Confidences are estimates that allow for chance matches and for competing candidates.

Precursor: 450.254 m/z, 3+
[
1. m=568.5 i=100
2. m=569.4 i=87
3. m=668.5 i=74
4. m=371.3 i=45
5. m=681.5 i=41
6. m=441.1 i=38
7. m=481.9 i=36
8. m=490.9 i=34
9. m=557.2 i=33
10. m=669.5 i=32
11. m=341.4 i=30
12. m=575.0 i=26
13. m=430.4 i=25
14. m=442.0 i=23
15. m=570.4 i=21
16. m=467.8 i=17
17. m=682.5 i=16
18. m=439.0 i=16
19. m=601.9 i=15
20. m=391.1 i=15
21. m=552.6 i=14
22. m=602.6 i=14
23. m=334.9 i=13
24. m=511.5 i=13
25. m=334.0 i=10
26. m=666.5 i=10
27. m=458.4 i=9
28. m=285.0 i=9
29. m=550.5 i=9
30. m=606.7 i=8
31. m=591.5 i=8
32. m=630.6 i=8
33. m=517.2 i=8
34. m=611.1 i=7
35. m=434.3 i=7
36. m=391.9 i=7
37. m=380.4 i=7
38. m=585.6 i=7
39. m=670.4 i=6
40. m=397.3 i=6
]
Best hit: HVFGQVLGGHAVK
Match confidence: high, 99%
Modified residues: none | Formula: C62H97N19O15 | Monoisotopic mass: 1347.7412 Da | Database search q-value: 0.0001 | From protein: Peptidase C1A papain C-terminal domain-containing protein (SELMODRAFT_143272, D8R361) | Location: 260-272 | Neutral mass: 1347.740 Da
Peak annotations:
y6 2+ 285.0
b6 2+ 334.9
y7 2+ 341.4
y8 2+ 391.1
y5 511.5
b11 2+ 552.6
y11 2+ 557.2
y6 568.5
b12 2+ 601.9
y12 2+ 606.7
b6 668.5
b6 isotope 669.5
y7 681.5
y7 isotope 682.5

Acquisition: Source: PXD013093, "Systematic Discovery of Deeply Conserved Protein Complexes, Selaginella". Sample organism: Selaginella moellendorffii. Conditions of this sample: run type: fraction series; material: green tissue; extract: native protein extract, size exclusion chromatography; fraction: SEC fraction 26. Enzymatic digestion was performed using trypsin. Acquisition was done on Orbitrap Fusion Lumos. Fragments were measured at unit resolution, so match them within 0.5 m/z.